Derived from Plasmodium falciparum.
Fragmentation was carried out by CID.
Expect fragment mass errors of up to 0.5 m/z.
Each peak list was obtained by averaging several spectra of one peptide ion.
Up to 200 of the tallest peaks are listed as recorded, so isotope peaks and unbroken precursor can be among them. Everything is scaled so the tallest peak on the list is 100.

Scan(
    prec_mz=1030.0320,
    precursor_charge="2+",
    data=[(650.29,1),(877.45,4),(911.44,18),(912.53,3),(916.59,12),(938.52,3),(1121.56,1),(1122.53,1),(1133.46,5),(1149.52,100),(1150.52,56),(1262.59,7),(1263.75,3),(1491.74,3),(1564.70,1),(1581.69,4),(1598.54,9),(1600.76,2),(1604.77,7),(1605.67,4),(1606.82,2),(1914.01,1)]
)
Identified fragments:
938.52,y8
1149.52,y10 +PN
1262.59,y11 +I
1604.77,y14 +NNN
916.59,y16++ +QV
1121.56,b10
1581.69,b14-NH3
1122.53,b10 M+1
1150.52,y10 M+1
1263.75,y11 M+1
1605.67,y14 M+1
Top candidate: NLQVNNNIPNSYNISINK
P(correct): 0.90
Molecular formula: C88H143N27O30
Theoretical neutral mass: 2058.0494 Da
Matched intensity: 80%
Bonds covered: 5 of 17